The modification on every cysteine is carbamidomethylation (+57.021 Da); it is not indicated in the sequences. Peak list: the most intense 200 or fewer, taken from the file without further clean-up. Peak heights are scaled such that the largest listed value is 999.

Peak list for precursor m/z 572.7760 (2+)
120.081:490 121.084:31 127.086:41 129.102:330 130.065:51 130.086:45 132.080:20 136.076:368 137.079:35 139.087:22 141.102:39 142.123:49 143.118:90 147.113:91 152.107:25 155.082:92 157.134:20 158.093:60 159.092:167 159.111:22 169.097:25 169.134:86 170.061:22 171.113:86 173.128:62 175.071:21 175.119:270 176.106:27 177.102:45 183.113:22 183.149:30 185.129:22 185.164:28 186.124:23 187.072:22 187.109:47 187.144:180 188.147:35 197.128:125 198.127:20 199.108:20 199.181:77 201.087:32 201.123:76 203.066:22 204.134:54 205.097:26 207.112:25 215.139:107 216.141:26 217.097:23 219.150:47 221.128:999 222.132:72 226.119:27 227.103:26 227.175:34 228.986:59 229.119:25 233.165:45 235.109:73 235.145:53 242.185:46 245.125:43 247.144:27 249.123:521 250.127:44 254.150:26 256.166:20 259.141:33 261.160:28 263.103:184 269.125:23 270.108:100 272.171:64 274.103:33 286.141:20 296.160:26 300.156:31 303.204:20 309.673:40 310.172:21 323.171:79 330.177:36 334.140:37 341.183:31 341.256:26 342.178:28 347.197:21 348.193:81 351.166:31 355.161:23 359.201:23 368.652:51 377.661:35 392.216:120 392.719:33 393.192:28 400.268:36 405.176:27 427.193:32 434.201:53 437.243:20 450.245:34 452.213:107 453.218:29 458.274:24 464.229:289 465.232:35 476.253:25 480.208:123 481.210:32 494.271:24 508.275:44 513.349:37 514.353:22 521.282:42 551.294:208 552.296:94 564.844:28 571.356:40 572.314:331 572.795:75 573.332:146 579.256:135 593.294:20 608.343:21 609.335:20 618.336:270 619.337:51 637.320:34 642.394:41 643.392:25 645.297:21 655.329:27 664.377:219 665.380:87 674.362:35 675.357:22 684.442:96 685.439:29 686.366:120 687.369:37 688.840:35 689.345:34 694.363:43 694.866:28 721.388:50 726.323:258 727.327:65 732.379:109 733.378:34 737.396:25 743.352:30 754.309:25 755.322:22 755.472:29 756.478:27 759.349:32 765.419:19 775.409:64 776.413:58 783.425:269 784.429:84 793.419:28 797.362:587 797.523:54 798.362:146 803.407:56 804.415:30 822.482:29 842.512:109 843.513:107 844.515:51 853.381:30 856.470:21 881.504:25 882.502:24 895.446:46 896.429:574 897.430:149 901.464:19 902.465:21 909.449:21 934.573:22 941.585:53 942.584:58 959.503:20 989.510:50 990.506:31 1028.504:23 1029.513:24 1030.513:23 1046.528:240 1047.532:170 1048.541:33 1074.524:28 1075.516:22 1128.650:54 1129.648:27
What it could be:
  TFVAFDAMSR	99%
Order not shown by the fragments: T1-F2, M8-S9
Ions assigned:
* 120.081 = imm. F
* 121.084 = imm. F iso1
* 158.093 = y1-NH3
* 175.119 = y1
* 221.128 = a2
* 222.132 = a2 iso1
* 245.125 = y2-NH3
* 249.123 = b2
* 250.127 = b2 iso1
* 330.177 = b3-H2O
* 334.140 = internal AFD
* 348.193 = b3
* 393.192 = y3
* 405.176 = internal AFDA
* 464.229 = y4
* 465.232 = y4 iso1
* 579.256 = y5
* 726.323 = y6
* 727.327 = y6 iso1
* 797.362 = y7
* 798.362 = y7 iso1
* 896.429 = y8
* 897.430 = y8 iso1

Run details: Proteins were proteolysed with trypsin. Mass spectrometer: Orbitrap Exploris 480. Fragmentation method: HCD.